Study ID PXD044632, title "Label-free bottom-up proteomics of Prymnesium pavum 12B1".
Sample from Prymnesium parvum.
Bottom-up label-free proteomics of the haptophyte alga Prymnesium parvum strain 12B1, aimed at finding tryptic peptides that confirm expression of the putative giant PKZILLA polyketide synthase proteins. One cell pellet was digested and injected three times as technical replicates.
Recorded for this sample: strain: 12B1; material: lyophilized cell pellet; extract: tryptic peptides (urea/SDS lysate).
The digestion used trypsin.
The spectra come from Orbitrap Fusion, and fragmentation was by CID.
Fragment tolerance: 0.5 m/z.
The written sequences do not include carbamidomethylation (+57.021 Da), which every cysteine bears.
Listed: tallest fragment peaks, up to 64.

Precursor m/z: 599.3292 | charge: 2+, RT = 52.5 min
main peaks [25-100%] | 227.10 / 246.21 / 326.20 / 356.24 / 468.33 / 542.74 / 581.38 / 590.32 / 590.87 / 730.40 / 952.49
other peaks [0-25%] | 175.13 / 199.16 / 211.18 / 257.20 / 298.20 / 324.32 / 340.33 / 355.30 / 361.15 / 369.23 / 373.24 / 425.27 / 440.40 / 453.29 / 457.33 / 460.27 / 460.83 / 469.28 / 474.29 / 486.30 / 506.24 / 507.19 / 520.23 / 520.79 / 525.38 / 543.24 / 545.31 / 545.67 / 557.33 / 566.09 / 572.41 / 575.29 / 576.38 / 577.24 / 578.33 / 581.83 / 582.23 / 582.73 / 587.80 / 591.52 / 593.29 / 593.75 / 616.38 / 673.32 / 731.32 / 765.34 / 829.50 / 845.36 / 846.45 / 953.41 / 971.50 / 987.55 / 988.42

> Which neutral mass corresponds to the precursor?
(m/z − 1.00728) × 2 = 1196.644 Da.

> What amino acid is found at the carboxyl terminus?
The residue is arginine (R).

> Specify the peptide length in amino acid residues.
A total of 12 residues.

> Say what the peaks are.
175.13 is y1, 246.21 is y2, 361.15 is y3, 474.29 is y4, 545.31 is y5, 616.38 is y6, 845.36 is y8, 987.55 is y10, 542.74 is y11^2+, 211.18 is b2, 952.49 is b10, 590.32 is precursor-18^2+, 846.45 is y8 isotope, 953.41 is b10 isotope, 988.42 is y10 isotope

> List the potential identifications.
LPAATQAAIDAR
How sure: 0.99
Alternatives: none

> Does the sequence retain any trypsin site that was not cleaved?
Count: 0.